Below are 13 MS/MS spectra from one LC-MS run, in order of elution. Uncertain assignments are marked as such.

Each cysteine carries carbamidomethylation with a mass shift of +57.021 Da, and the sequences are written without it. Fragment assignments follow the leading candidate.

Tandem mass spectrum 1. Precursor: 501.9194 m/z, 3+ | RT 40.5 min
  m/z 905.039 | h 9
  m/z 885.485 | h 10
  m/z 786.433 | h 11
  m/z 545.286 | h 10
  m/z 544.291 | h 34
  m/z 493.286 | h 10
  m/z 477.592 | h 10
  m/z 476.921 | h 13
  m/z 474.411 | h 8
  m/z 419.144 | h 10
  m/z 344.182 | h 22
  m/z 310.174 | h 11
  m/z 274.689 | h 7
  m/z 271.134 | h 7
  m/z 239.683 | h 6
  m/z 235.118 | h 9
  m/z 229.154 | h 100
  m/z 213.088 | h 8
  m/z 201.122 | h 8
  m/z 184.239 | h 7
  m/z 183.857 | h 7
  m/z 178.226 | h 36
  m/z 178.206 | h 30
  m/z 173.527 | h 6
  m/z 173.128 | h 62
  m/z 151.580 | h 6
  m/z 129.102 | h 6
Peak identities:
mz,ion
173.128,a2
544.291,y4
786.433,y5
310.174,y2
885.485,y6
201.122,b2
129.102,y1-18
Assignment: SISSDEVK(gg)PHYK
Reliability: 90%
Other contenders: n/a
From protein: E3 ubiquitin-protein ligase listerin (LTN1, O94822); Organism: Homo sapiens; Residues the ladder does not order: S1-I2, S3-E6, P9-H10, Y11-K12

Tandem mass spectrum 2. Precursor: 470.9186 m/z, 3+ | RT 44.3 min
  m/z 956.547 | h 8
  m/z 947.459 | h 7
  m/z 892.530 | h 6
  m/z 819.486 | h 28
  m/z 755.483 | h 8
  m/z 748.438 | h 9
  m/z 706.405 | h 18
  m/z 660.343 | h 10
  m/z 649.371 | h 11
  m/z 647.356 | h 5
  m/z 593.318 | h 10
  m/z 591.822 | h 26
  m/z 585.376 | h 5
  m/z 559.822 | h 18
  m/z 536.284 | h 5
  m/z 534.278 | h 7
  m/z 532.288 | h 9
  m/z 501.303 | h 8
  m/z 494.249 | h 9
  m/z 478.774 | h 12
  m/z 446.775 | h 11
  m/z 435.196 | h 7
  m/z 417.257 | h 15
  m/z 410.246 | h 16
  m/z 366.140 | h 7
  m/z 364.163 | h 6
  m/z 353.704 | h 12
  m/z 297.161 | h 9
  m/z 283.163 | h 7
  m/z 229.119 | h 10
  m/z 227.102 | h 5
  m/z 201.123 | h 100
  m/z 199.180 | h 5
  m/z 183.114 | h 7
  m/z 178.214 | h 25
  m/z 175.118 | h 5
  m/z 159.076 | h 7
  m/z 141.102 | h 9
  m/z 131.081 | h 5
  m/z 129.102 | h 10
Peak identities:
mz,ion
201.123,a2
819.486,y6
591.822,y9^2
559.822,y9-64^2
410.246,y6^2
478.774,y7^2
446.775,y7-64^2
649.371,y4
129.102,y1-18
229.119,b2
748.438,y5
755.483,y6-64
956.547,y7
534.278,y8-18^2
364.163,int(PEH)
227.102,int(PE)
536.284,y3
585.376,y4-64
647.356,int(PEHAVL)
Assignment: DLPEHAVLK(gg)M(ox)K
Reliability: 90%
Other contenders: DLPEHAVLKM(ox)K(gg), probability 10%
The site of the modification is ambiguous.
From protein: Heterogeneous nuclear ribonucleoprotein U (HNRNPU, Q00839); Organism: Homo sapiens; Residues the ladder does not order: D1-L2, P3-E4, K9-K11

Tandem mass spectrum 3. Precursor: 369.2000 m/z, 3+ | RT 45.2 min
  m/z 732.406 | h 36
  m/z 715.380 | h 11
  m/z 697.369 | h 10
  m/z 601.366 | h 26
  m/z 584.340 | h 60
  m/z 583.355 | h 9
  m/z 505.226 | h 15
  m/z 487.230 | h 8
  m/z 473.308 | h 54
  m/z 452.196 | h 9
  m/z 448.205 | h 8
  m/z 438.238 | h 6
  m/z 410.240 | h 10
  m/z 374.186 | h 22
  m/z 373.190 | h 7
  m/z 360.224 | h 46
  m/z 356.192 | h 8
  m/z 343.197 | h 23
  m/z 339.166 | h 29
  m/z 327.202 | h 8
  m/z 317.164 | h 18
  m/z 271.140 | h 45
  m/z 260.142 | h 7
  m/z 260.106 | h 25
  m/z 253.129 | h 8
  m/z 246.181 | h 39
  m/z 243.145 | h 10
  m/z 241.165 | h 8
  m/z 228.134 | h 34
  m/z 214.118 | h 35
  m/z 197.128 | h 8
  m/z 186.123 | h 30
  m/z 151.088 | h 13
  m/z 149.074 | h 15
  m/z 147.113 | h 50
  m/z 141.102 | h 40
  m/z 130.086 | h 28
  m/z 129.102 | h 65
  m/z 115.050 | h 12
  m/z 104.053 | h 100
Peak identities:
mz,ion
104.053,imm M
129.102,y1-18
584.340,y5-17
473.308,y4
147.113,y1
360.224,y3
246.181,y2
732.406,y6
214.118,int(NV)
228.134,int(LN)
186.123,int(NV-28)
130.086,y1-17
601.366,y5
260.106,int(MQ)
343.197,y3-17
374.186,b2
505.226,b3
715.380,y6-17
487.230,int(MQLN)
356.192,int(QLN)
327.202,int(LNV)
373.190,int(MQL)
Assignment: MK(gg)MQLNVK
Reliability: 99%
Other contenders: n/a
From protein: E3 ubiquitin-protein ligase RNF213 (RNF213, Q63HN8); Organism: Homo sapiens; Residues the ladder does not order: M1-K2

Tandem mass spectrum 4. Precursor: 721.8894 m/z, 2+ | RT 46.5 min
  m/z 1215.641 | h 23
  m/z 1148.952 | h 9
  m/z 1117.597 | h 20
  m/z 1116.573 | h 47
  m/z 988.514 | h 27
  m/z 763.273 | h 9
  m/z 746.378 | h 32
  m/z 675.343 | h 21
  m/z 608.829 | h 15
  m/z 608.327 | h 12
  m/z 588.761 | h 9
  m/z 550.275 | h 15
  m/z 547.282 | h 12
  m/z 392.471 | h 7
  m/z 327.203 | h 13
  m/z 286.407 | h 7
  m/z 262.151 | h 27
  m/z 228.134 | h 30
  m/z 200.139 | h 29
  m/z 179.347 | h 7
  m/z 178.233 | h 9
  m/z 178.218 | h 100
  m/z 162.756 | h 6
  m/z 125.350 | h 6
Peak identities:
mz,ion
1116.573,y9
746.378,y7
228.134,b2
200.139,a2
262.151,y2
988.514,y8
1215.641,y10
675.343,y6
608.829,y10^2 iso1
550.275,y9-17^2
327.203,b3
608.327,y10^2
547.282,y5
Assignment: NLVQK(gg)AQLGDSR
Reliability: 99%
Other contenders: n/a
From protein: AP-4 complex accessory subunit RUSC1 (RUSC1, Q9BVN2); Organism: Homo sapiens; Residues the ladder does not order: N1-L2, L8-D10, S11-R12

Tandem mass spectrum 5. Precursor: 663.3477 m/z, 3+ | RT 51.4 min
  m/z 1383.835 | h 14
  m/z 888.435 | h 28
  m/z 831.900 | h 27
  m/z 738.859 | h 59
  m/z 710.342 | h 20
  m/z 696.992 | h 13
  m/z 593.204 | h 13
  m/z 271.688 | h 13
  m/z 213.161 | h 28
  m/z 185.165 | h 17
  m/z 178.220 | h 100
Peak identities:
mz,ion
738.859,y12^2
888.435,y14^2
213.161,b2
831.900,y13^2
710.342,y11^2
185.165,a2
Assignment: VLLWGPAAVEHHK(gg)TCR
Reliability: 90%
Other contenders: n/a
From protein: Nucleolar pre-ribosomal-associated protein 1 (URB1, O60287); Organism: Homo sapiens; Residues the ladder does not order: V1-L2, P6-R16

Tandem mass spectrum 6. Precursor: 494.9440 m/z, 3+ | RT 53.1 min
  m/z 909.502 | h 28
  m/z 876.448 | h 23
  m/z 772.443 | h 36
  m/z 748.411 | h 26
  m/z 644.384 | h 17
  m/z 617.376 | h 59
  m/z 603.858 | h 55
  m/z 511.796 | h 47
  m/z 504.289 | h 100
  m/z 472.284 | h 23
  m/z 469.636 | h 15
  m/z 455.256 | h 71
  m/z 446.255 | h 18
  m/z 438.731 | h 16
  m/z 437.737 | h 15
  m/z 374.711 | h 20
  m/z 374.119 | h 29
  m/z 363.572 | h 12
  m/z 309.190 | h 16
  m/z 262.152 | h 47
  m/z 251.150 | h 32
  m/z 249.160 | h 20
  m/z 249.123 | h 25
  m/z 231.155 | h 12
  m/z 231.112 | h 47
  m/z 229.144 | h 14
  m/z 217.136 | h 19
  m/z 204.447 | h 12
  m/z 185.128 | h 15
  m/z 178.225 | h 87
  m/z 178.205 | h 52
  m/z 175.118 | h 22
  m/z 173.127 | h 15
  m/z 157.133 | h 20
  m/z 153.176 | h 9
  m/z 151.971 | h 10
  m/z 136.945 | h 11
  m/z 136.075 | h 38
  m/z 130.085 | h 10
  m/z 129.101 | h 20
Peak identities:
mz,ion
455.256,y6^2
603.858,y9^2
511.796,y7^2
772.443,y5
909.502,y6
249.123,a2
175.118,y1
644.384,y4
Assignment: EFAILHQNLK(gg)R
Reliability: 99%
Other contenders: n/a
From protein: Sorting nexin-27 (SNX27, Q96L92); Organism: Homo sapiens; Residues the ladder does not order: E1-F2, A3-I4, N8-K10

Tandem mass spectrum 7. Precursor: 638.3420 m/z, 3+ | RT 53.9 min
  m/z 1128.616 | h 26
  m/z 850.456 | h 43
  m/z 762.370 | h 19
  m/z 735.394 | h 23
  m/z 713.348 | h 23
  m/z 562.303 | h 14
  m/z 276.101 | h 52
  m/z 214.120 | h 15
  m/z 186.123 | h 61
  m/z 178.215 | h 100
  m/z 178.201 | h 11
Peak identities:
mz,ion
186.123,a2
850.456,y14^2
1128.616,y9
735.394,y12^2
214.120,b2
Assignment: NVVMVNQGLTK(gg)HMTVK
Reliability: 55%
Other contenders: n/a

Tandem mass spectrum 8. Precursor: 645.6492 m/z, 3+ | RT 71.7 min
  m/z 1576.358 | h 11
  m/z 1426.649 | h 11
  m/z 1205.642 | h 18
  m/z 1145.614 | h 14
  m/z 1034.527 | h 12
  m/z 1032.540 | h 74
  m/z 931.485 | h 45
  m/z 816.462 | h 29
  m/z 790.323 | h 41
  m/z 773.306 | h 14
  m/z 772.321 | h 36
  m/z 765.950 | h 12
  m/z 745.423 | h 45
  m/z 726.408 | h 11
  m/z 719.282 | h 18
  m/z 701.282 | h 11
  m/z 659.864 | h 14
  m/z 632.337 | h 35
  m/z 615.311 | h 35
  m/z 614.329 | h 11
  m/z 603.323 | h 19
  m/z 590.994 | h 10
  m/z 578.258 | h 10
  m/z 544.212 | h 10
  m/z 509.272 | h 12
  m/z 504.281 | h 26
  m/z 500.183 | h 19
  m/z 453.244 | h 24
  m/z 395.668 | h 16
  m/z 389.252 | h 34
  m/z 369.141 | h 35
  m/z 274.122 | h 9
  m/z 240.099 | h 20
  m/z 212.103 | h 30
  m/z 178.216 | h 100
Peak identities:
mz,ion
1032.540,y8
745.423,y5
931.485,y7
790.323,b7
772.321,b7-18
632.337,y4
615.311,y4-17
369.141,b3-17
389.252,y2
816.462,y6
504.281,y3
240.099,b2-17
500.183,b4-17
719.282,b6
1145.614,y9
773.306,b7-17
701.282,b6-18
614.329,y4-18
274.122,int(MAA)
Assignment: QQEMMAALTDAIQDK(gg)K
Reliability: 99%
Other contenders: n/a
From protein: Stalled ribosome sensor GCN1 (GCN1, Q92616); Organism: Homo sapiens; Residues the ladder does not order: Q1-A6, K15-K16

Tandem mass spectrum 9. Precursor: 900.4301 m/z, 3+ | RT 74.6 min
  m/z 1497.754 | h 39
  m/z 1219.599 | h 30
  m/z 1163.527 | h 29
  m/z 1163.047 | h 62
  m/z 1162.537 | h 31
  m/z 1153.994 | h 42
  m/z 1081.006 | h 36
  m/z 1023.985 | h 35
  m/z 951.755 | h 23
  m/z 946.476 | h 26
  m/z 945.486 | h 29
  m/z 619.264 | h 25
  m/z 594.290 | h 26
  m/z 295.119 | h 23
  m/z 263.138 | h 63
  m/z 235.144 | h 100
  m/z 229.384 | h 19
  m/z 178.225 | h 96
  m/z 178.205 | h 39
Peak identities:
mz,ion
235.144,a2
263.138,b2
1163.047,y17^2 iso1
1497.754,y10
1081.006,y16^2
1023.985,y15^2
1162.537,y17^2
945.486,y6
Assignment: YVIYNGESFEYEFIYK(gg)HQQK
Reliability: 85%
Other contenders: YVIYNGESFEYEFIYKHQQK(gg), probability 5%
The site of the modification is ambiguous.
From protein: E3 ubiquitin-protein ligase RNF213 (RNF213, Q63HN8); Organism: Homo sapiens; Residues the ladder does not order: Y1-V2, G6-E10, Y11-I14, Y15-K20

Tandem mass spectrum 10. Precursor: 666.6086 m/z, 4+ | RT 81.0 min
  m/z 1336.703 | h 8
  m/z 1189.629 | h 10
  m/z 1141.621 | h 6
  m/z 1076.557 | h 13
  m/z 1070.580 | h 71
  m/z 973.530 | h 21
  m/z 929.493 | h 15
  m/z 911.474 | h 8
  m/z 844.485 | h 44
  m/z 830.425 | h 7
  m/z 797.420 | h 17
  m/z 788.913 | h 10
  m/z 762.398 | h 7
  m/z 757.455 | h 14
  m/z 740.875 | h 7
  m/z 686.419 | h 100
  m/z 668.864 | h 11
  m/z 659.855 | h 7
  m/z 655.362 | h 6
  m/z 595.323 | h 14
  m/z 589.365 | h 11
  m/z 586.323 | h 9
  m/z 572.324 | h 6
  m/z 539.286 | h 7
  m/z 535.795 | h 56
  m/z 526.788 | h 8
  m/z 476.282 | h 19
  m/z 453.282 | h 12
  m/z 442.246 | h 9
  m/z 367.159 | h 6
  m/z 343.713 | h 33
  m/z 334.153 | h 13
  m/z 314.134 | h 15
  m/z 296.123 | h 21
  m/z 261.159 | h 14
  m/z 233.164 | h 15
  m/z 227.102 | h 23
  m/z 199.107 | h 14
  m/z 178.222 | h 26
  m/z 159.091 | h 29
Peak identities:
mz,ion
686.419,y5
1070.580,y9
535.795,y9^2
844.485,y7
343.713,y5^2
159.091,imm W
227.102,int(PE)
296.123,int(PES-18)
973.530,y8
476.282,y3
797.420,b13^2
233.164,int(FI-28)
929.493,b8
314.134,int(PES)
757.455,y6
199.107,int(PE-28)
261.159,int(FI)
595.323,b10^2
1076.557,b9
334.153,int(FW)
453.282,int(PLK(gg))
668.864,b11^2
589.365,y4
788.913,b13-17^2
586.323,b10-18^2
1336.703,b11
526.788,y9-18^2
911.474,b8-18
830.425,b7
659.855,b11-18^2
1141.621,y10
Assignment: ESKKEDLVFIFWAPESAPLK(gg)SK
Reliability: 98%
Other contenders: n/a
Residues the ladder does not order: E1-L7, K20-K22

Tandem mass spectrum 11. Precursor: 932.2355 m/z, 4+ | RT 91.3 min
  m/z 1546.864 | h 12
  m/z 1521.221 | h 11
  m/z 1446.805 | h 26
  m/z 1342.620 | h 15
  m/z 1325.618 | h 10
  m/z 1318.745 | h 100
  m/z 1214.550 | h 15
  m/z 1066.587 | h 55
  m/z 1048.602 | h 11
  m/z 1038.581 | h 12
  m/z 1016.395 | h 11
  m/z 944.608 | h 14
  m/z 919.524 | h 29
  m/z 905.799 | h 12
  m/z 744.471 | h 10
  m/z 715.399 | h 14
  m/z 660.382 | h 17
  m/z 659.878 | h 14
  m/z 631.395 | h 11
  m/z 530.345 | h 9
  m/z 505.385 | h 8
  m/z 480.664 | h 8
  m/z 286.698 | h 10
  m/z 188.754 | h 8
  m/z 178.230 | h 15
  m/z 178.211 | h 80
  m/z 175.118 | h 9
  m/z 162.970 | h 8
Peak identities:
mz,ion
1318.745,y10
1066.587,b9
919.524,b8
1446.805,y11
660.382,y10^2 iso1
659.878,y10^2
715.399,y11-17^2
631.395,y4
744.471,y5
175.118,y1
530.345,y3
Assignment: KLVQTYSVFPNQDEMSDVVVQPYNSLLTLK(gg)R
Reliability: 90%
Other contenders: n/a
From protein: Tubulin gamma-1 chain (TUBG1, P23258); Organism: Homo sapiens; Residues the ladder does not order: K1-V8, P10-V20, P22-L26, L29-K30

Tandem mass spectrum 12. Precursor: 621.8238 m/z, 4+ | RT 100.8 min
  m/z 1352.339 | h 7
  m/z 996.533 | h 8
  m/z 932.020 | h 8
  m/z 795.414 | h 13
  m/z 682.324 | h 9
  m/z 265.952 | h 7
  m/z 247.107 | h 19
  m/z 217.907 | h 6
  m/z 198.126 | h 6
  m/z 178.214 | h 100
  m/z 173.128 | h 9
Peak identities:
mz,ion
795.414,y7
682.324,y6
996.533,y16^2
932.020,y15^2
Assignment: EYSLEEVKELLNK(gg)LM(ox)LMSGK
Reliability: 25%
Other contenders: EYSLEEVK(gg)ELLNKLMLM(ox)SGK, probability 25%; EYSLEEVK(gg)ELLNKLM(ox)LMSGK, probability 10%
The site of the modification is ambiguous.

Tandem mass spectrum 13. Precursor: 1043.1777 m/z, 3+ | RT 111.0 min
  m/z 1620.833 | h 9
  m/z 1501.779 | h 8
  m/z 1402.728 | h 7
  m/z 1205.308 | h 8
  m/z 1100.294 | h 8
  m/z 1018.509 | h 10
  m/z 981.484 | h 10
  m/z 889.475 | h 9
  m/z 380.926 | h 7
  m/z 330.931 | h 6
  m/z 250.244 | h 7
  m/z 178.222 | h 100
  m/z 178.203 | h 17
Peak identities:
mz,ion
981.484,y27^3
1018.509,y10
889.475,y9
1620.833,y15
1402.728,y13
Assignment: ANPEGLCYGLFGDLAFAAK(gg)ESLVAAESGR
Reliability: 60%
Other contenders: n/a

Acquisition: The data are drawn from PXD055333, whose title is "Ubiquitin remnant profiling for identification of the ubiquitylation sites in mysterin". The sample material stems from Homo sapiens. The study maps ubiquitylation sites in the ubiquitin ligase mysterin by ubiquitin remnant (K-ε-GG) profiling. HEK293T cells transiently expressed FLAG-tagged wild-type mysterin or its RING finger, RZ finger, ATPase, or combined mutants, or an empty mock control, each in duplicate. HEK293T lysates trypsin-digested; K-ε-GG ubiquitin remnant peptides enriched (PTMScan kit); EASY-nLC 1200 C18 120-min gradient; Orbitrap Fusion Lumos DDA, HCD 30%. The sample: strain: HEK293T; material: cells; genotype: mysterin RING finger mutant (H4014N) overexpression; extract: K-ε-GG ubiquitin remnant peptide enrichment. Peptides were generated by digestion with trypsin. Acquisition: HCD on Orbitrap Fusion Lumos.